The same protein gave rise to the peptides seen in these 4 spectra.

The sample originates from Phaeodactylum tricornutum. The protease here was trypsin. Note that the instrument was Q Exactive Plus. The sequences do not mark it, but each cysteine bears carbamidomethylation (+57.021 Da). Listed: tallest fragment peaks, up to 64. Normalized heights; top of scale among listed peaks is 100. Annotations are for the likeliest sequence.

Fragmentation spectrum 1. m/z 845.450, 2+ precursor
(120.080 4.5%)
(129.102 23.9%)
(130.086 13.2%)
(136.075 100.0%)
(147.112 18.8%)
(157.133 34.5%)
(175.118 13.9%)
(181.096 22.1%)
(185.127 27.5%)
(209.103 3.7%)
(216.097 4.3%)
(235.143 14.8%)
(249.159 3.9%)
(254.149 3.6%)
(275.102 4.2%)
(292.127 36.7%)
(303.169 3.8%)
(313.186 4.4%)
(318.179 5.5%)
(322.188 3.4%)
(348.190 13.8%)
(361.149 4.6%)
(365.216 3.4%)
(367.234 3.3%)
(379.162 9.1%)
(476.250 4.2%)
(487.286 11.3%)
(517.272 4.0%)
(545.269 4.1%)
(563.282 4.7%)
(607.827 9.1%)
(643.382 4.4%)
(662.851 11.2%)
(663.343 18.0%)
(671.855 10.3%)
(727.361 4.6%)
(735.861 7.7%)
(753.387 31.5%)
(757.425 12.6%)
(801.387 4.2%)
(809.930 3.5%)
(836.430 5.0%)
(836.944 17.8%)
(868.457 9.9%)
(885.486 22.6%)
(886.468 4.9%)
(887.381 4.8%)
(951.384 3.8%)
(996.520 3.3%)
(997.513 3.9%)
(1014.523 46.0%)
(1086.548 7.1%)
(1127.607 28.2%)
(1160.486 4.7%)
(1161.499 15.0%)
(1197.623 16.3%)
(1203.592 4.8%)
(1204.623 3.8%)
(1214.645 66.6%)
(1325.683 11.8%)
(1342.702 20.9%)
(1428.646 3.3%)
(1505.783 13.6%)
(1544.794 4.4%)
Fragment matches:
* 136.075 = immonium Y
* 1214.645 = y11
* 1014.523 = y9
* 292.127 = internal YQ
* 157.133 = a2
* 753.387 = y13^2+
* 1127.607 = y10
* 185.127 = b2
* 129.102 = y1-H2O
* 885.486 = y8
* 1342.702 = y12
* 147.112 = y1
* 663.343 = y12-NH3^2+
* 836.944 = precursor-NH3^2+
* 1197.623 = y11-NH3
* 348.190 = b3
* 1505.783 = y13
* 130.086 = y1-NH3
* 757.425 = y7
* 1325.683 = y12-NH3
* 487.286 = y5
* 662.851 = y12-H2O^2+
* 671.855 = y12^2+
* 868.457 = y8-NH3
* 607.827 = y11^2+
* 379.162 = internal YQS
* 836.430 = precursor-H2O^2+
* 1203.592 = b10
* 563.282 = b5
* 361.149 = internal YQS-H2O
* 643.382 = y6
* 216.097 = internal QS
* 476.250 = b4
* 545.269 = b5-H2O
* 997.513 = y9-NH3
* 809.930 = y14^2+
* 996.520 = y9-H2O
Sequence: ALYQSIEQNRPSGVK, probability 99%

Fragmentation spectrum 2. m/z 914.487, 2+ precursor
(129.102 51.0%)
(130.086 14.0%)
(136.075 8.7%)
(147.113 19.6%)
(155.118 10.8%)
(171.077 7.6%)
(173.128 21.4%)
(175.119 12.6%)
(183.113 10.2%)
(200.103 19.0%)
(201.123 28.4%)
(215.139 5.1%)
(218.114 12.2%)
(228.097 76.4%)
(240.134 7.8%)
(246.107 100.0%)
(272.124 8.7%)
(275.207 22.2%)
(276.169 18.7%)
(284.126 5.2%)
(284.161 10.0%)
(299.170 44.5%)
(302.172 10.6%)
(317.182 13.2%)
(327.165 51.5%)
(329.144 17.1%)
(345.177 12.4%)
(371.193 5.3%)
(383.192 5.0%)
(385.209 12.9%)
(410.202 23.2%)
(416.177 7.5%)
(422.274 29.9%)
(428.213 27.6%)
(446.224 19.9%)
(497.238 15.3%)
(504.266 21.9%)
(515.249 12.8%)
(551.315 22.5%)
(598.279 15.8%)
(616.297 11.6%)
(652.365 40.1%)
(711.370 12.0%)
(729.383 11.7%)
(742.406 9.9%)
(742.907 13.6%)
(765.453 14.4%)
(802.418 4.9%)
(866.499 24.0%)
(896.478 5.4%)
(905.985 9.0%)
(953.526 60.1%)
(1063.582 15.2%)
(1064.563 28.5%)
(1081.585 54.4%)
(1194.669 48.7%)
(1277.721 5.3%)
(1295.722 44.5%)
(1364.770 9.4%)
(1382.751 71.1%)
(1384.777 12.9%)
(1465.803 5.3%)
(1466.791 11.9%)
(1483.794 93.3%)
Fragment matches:
* 246.107 = b3
* 1483.794 = y13
* 228.097 = b3-H2O
* 1382.751 = y12
* 953.526 = y8
* 1081.585 = y9
* 327.165 = b4-H2O
* 129.102 = y1-H2O
* 1194.669 = y10
* 1295.722 = y11
* 652.365 = y5
* 422.274 = y3
* 1064.563 = y9-NH3
* 201.123 = internal TV
* 428.213 = b5-H2O
* 866.499 = y7
* 551.315 = y4
* 275.207 = y2
* 173.128 = internal TV-CO
* 446.224 = b5
* 147.113 = y1
* 276.169 = internal FK
* 1063.582 = y9-H2O
* 765.453 = y6
* 130.086 = y1-NH3
* 742.907 = y13^2+ isotope
* 317.182 = a4
* 515.249 = b6-H2O
* 345.177 = b4
* 218.114 = a3
* 729.383 = b8-H2O
* 616.297 = b7-H2O
* 302.172 = internal TVT
* 183.113 = internal TV-H2O
* 284.161 = internal TVT-H2O
* 742.406 = y13^2+
* 905.985 = precursor-NH3^2+
* 1465.803 = y13-H2O
* 1277.721 = y11-H2O
* 215.139 = internal TL
Sequence: SGTVTSTLQSTLTEFKK, probability 99%

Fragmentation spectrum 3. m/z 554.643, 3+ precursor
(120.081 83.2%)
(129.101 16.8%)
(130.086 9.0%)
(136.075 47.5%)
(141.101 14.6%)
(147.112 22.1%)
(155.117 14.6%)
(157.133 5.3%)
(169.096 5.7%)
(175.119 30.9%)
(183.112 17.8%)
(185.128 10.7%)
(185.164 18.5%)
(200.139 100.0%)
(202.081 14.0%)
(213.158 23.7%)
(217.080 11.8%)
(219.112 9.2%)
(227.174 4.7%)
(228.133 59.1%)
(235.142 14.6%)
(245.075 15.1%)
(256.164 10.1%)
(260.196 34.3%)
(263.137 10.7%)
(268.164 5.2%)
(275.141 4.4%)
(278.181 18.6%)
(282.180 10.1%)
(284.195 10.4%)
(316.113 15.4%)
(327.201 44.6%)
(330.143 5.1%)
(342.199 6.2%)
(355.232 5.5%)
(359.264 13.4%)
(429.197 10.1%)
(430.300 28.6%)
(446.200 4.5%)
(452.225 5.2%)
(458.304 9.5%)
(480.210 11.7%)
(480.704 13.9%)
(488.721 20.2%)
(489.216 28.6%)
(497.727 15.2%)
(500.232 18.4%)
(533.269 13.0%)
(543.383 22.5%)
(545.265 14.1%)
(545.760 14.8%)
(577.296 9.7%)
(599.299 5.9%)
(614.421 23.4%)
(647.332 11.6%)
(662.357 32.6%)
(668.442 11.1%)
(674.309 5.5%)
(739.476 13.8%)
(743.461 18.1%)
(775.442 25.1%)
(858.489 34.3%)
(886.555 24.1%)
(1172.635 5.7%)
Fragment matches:
* 200.139 = a2
* 228.133 = b2
* 136.075 = immonium Y
* 327.201 = b3
* 260.196 = y2
* 858.489 = y8
* 430.300 = y4
* 213.158 = internal IV
* 614.421 = y6
* 543.383 = y5
* 147.112 = y1
* 185.164 = internal IV-CO
* 743.461 = y7
* 129.101 = y1-H2O
* 316.113 = internal DEA
* 245.075 = internal DE
* 235.142 = internal VY-CO
* 202.081 = internal SN
* 359.264 = y3
* 217.080 = internal DE-CO
* 263.137 = internal VY
* 185.128 = internal AI
* 284.195 = internal IAV
* 429.197 = internal IDEA
* 256.164 = internal AIA
* 577.296 = b5
* 130.086 = y1-NH3
* 355.232 = internal AIAV
* 674.309 = b6-NH3
* 157.133 = internal AI-CO
Sequence: NIVYSNIDEAIAVLK, probability 99%

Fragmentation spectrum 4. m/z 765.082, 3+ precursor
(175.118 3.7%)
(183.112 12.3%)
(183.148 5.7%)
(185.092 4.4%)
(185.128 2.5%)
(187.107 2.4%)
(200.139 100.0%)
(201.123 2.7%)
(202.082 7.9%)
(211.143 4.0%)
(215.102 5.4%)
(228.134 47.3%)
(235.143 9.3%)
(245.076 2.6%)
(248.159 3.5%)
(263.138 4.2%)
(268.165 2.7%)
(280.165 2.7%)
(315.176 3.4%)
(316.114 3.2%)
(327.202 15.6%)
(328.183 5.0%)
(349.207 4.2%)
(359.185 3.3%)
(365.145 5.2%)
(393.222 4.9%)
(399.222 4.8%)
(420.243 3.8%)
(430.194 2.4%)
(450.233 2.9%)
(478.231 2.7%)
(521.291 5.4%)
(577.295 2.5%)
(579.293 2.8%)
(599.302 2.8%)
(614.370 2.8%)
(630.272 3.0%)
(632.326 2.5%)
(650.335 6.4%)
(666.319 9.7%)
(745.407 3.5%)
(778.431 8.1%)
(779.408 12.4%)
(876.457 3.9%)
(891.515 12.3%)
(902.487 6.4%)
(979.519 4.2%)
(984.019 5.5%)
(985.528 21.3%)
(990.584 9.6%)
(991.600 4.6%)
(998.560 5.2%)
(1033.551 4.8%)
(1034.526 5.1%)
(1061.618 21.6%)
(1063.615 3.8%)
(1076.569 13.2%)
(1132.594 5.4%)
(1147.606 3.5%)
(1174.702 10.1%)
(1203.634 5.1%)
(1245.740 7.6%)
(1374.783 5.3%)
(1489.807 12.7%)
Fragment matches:
* 200.139 = a2
* 228.134 = b2
* 1061.618 = y10
* 327.202 = b3
* 1489.807 = y14
* 891.515 = y8
* 1174.702 = y11
* 990.584 = y9
* 235.143 = internal VY-CO
* 778.431 = y7
* 202.082 = internal SN
* 1245.740 = y12
* 902.487 = y17^2+
* 650.335 = y6
* 984.019 = y18^2+
* 521.291 = y5
* 1374.783 = y13
* 365.145 = internal YSN
* 1033.551 = y19^2+
* 349.207 = y3
* 263.138 = internal VY
* 420.243 = y4
* 248.159 = y2
* 745.407 = y14^2+
* 316.114 = internal DEA
* 614.370 = y12-H2O^2+
* 478.231 = internal YSNI
* 245.076 = internal DE
* 632.326 = y6-H2O
* 185.128 = internal AI
* 577.295 = b5
* 430.194 = internal SNID
Sequence: NIVYSNIDEAIAVLKETATTK, probability 99%

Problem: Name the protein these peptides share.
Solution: Large ribosomal subunit protein uL1c (rpl1, A0T0C1).

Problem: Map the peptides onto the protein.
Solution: NIVYSNIDEAIAVLK (17-31), NIVYSNIDEAIAVLKETATTK (17-37), SGTVTSTLQSTLTEFKK (142-158), ALYQSIEQNRPSGVK (191-205).

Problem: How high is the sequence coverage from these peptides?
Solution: 53 of 230 residues, which is 23%.